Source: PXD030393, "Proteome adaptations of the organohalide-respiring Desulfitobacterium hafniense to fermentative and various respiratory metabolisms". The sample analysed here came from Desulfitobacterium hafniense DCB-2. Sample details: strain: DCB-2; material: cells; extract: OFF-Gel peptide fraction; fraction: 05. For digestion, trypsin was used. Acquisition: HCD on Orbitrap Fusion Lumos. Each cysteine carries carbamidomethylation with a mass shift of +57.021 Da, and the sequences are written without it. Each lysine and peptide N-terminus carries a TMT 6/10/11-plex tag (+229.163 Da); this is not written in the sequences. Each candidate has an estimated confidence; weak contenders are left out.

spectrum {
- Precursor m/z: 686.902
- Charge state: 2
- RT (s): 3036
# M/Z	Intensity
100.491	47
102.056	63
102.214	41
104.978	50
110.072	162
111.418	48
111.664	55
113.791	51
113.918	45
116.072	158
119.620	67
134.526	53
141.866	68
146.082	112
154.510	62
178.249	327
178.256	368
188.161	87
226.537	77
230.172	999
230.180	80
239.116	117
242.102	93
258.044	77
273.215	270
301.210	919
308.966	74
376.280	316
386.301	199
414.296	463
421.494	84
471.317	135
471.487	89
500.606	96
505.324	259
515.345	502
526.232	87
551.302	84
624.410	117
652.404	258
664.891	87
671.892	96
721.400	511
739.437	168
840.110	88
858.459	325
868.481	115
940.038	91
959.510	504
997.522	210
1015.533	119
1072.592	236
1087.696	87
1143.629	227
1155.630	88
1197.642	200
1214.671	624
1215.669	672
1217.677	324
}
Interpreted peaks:
- 102.056: E immonium
- 110.072: H immonium
- 230.172: whole tag
- 239.116: int. TH
- 273.215: a1
- 301.210: b1
- 376.280: y1
- 386.301: a2
- 414.296: b2
- 505.324: y2
- 515.345: b3
- 624.410: a4
- 652.404: b4
- 721.400: y4
- 739.437: b5
- 858.459: y5
- 868.481: b6
- 959.510: y6
- 997.522: b7
- 1072.592: y7
Candidate peptides: {"ALTHSEEK": "almost certain"}
Chemical formula: C54[13C]8H103N13[15N]2O19; Share of listed intensity explained: 56%; Bonds covered: 7 of 7; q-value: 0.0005; Residues whose order the peaks leave open: none